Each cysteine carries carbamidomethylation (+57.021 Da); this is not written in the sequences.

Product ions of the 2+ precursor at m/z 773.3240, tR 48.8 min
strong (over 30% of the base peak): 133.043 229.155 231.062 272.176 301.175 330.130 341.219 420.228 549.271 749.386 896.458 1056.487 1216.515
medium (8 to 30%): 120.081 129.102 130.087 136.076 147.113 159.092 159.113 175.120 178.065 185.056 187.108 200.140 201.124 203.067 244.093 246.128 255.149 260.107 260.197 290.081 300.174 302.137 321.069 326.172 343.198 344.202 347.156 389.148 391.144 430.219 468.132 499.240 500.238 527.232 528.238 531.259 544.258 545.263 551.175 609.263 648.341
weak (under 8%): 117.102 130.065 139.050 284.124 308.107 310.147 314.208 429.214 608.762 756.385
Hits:
* DDVCCFTVECLK | 99%
PTMs: only the fixed ones; Precursor mass error: +1.6 ppm; Matched intensity: 53%; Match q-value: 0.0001; Neutral mass: 1544.633 Da
Annotation: 147.113: y1 | 260.197: y2 | 420.228: y3 | 549.271: y4 | 648.341: y5 | 749.386: y6 | 896.458: y7 | 1056.487: y8 | 1216.515: y9 | 608.762: y9++ | 231.062: b2 | 330.130: b3 | 129.102: y1-H2O | 130.087: y1-NH3 | 531.259: y4-H2O | 203.067: a2 | 302.137: a3 | 201.124: int(TV) | 260.107: int(VC) | 290.081: int(EC) | 308.107: int(CF) | 321.069: int(CC) | 389.148: int(VEC) | 120.081: imm F | 133.043: imm C(cam) | 609.263: y9++ M+1

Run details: The digest was prepared with trypsin. Fragmentation type: HCD.